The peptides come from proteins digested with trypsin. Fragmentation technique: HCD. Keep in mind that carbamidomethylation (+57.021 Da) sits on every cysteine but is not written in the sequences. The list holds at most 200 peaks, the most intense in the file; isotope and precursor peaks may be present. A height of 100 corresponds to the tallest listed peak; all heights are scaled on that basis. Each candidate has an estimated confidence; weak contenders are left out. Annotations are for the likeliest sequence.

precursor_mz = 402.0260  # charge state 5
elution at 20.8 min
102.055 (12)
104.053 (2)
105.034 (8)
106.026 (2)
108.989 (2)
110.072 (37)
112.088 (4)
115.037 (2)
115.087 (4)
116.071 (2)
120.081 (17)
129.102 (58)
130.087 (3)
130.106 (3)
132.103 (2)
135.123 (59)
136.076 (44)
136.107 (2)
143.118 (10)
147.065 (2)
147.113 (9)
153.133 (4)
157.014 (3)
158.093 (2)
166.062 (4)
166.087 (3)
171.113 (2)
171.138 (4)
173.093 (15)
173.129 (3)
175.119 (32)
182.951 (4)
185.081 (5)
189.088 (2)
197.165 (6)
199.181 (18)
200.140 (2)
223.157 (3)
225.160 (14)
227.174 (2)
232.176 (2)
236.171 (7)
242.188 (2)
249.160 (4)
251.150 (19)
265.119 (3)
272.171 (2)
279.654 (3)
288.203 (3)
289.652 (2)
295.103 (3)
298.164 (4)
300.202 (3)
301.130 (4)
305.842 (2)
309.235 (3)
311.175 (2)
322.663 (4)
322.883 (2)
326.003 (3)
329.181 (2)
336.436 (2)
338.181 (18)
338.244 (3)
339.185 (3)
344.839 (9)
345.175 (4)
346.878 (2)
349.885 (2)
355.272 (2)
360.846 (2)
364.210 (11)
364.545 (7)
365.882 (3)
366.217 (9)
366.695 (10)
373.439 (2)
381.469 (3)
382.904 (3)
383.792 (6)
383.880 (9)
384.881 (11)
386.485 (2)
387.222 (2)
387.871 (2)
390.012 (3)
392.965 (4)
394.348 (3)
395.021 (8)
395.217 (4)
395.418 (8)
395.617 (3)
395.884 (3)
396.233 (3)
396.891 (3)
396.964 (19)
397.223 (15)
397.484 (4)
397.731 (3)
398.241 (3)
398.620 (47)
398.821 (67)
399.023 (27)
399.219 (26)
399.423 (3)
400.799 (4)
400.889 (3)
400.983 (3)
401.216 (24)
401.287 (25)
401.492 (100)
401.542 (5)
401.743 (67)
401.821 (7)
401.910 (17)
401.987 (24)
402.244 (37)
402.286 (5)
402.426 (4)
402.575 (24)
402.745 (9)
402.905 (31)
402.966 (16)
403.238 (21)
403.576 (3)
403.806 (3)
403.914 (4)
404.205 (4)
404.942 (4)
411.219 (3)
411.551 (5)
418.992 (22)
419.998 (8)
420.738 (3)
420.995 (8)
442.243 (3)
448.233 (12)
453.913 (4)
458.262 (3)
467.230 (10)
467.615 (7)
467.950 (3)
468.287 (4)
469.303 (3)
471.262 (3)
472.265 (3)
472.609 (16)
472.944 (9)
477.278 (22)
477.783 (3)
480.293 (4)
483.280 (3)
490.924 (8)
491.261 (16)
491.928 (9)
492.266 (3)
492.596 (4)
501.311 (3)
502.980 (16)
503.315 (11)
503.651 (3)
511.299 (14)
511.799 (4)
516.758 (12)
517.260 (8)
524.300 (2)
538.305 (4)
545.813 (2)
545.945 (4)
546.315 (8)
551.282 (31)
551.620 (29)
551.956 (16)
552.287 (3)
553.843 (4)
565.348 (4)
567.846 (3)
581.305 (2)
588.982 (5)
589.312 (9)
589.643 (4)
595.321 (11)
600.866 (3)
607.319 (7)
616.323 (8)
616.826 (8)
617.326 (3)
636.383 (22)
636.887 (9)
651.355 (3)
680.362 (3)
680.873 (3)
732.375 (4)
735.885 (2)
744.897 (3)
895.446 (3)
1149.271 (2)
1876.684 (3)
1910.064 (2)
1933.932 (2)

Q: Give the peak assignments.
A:
102.055,E immonium
110.072,H immonium
112.088,R-17 immonium
136.076,Y immonium
158.093,y1-17
175.119,y1
225.160,b2-17
242.188,b2
289.652,y4-17^2
298.164,y4^2
329.181,int EKA
338.181,y2
338.244,b3-17
339.185,y2 iso1
344.839,y7^3
345.175,y7^3 iso1
355.272,b3
366.695,y5^2
398.620,p-17^5
398.821,p-17^5 iso1
399.023,p-17^5 iso2
411.219,y9^3
411.551,y9^3 iso1
448.233,y6^2
453.913,y10^3
467.230,y3
471.262,b11^3
501.311,b4-17
516.758,y7^2
517.260,y7^2 iso1
551.282,y12^3
551.620,y12^3 iso1
551.956,y12^3 iso2
552.287,y12^3 iso3
588.982,y13^3
589.312,y13^3 iso1
589.643,y13^3 iso2
595.321,y4
607.319,y9-18^2
616.323,y9^2
616.826,y9^2 iso1
617.326,y9^2 iso2
680.362,y10^2
732.375,y5
735.885,y11-18^2
744.897,y11^2
895.446,y6

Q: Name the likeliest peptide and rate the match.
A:
1. KLIYEKAKHYHKEYR: 99%

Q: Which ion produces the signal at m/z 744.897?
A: That peak, m/z 744.897, is y11^2: the last 11 residues (EKAKHYHKEYR), charge 2+.